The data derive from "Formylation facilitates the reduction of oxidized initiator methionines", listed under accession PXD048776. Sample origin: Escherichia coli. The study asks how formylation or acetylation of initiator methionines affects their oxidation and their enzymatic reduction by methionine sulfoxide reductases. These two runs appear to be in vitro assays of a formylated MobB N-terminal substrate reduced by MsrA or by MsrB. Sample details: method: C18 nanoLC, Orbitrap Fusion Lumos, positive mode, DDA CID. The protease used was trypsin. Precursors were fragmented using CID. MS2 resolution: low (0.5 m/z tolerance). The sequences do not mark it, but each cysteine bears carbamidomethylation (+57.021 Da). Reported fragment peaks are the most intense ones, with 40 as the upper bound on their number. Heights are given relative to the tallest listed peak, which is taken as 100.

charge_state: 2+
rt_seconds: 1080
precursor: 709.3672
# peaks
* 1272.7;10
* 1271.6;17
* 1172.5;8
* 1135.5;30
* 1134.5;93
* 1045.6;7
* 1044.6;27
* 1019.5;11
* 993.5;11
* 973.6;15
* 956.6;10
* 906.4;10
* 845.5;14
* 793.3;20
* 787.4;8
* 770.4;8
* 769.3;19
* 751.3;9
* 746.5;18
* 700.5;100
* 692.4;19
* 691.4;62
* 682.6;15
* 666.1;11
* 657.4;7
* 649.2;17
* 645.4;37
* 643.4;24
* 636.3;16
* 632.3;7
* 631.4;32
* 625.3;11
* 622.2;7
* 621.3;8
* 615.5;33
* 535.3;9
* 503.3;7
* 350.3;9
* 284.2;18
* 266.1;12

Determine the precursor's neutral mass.
In daltons, 1416.720, from (m/z − 1.00728) × 2.

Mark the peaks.
700.5	p-18^2
615.5	y(11)^2
631.4	y(5)
1044.6	y(9)
769.3	b(8)-18
746.5	y(6)
1271.6	b(12)
636.3	b(12)^2
973.6	y(8)
845.5	y(7)
666.1	y(12)^2
1272.7	b(12) isotope
956.6	y(8)-17
787.4	b(8)
1172.5	b(11)
1045.6	y(9) isotope
632.3	y(5) isotope
503.3	y(4)

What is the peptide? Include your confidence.
* STGQAQVDKEQVK - high

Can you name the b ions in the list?
b8, b11 and b12.

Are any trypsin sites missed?
Number missed: 1, directly after K9.

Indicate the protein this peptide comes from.
PTS system trehalose-specific EIIBC component (treB, P36672), residues 82 to 94.